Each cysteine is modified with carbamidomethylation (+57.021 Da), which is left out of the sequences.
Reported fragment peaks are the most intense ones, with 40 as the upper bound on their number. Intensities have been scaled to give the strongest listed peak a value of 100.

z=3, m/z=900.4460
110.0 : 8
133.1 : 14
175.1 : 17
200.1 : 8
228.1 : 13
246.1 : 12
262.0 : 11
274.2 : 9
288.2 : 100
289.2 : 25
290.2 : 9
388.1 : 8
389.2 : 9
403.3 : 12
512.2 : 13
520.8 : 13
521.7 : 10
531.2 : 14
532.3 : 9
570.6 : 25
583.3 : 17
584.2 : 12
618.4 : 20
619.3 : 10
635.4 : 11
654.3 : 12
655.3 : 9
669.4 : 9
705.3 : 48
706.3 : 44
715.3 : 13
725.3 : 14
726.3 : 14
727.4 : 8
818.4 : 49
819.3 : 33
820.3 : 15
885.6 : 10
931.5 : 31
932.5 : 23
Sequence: TCLHAAASGGNVECLNLLLSSGADLR
Certainty: 0.99
Elemental formula: C111H187N35O39S2
Theoretical neutral mass: 2698.3167 Da
Mass error: -0.2 ppm
Bond coverage: 15 of 25
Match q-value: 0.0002
Measured neutral mass: 2698.316 Da
Residues whose order the peaks leave open: T1-C2, L3-H4, S8-N11, V12-C14, L15-L17, G22-A23
Labelled peaks:
110.0 : 8 imm H
133.1 : 14 unknown
175.1 : 17 y(1)
200.1 : 8 unknown
228.1 : 13 unknown
246.1 : 12 unknown
262.0 : 11 b(2)
274.2 : 9 unknown
288.2 : 100 y(2)
289.2 : 25 unknown
290.2 : 9 unknown
388.1 : 8 unknown
389.2 : 9 unknown
403.3 : 12 y(3)
512.2 : 13 b(4)
520.8 : 13 b(11)++
521.7 : 10 unknown
531.2 : 14 y(5)
532.3 : 9 unknown
570.6 : 25 unknown
583.3 : 17 b(5)
584.2 : 12 unknown
618.4 : 20 y(6)
619.3 : 10 y(6) iso1
635.4 : 11 unknown
654.3 : 12 b(6)
655.3 : 9 unknown
669.4 : 9 unknown
705.3 : 48 y(7)
706.3 : 44 unknown
715.3 : 13 b(14)++
725.3 : 14 b(7)
726.3 : 14 unknown
727.4 : 8 unknown
818.4 : 49 y(8)
819.3 : 33 y(8) iso1
820.3 : 15 unknown
885.6 : 10 unknown
931.5 : 31 y(9)
932.5 : 23 y(9) iso1

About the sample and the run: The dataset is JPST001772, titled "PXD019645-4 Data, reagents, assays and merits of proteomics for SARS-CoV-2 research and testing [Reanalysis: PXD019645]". The proteins were cleaved with trypsin. MS/MS acquired on Orbitrap Fusion Lumos. Expect fragment mass errors of up to 0.5 m/z.